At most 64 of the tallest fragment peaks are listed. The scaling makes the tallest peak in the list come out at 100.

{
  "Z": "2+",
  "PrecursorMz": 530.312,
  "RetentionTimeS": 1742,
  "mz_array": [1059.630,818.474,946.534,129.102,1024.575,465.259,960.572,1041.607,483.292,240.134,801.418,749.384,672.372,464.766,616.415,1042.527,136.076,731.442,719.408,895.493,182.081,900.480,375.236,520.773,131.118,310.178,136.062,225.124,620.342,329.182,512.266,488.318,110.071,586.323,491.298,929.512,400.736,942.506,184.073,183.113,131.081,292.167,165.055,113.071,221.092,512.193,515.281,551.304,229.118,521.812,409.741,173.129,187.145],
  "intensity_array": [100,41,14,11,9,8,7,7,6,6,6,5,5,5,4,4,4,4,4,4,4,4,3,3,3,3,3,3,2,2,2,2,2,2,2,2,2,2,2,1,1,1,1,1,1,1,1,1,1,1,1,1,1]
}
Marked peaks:
y3 +RTV 375.236
y4 +I 488.318
y5 +K 616.415
y6 +D 731.442
y7 +S 818.474
y7++ 409.741
y8 +Q 946.534
b3 +IQS 329.182
y7-H2O++ 400.736
y8-NH3 929.512
y8-H2O++ 464.766
y8-NH3++ 465.259
b2-NH3 225.124
Proposed peptide: IQSDKIRTV
Est. probability: 99%
Mods: none
Bond coverage: 6 of 8
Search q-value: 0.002
Protein match: Ubiquitin carboxyl-terminal hydrolase 10 (USP10, Q14694)
Location: 635-643
Taxon: Homo sapiens
Neutral mass: 1058.609 Da
Probably co-isolated: GTVEKAYKY/2 at m/z 529.78, with y1 182.081, y2 310.178, b5 515.281, b6 586.323, y5 672.372, b7 749.384, y6 801.418, y7 900.480

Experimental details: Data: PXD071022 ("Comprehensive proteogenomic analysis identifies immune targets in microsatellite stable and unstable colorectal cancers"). The material is from Homo sapiens. The sample: material: primary tumor tissue (colon); clinical group: colorectal adenocarcinoma; extract: HLA class I peptides (W6/32 immunoprecipitation). The peptides were not produced by a protease digestion step. These spectra were measured on Orbitrap Ascend.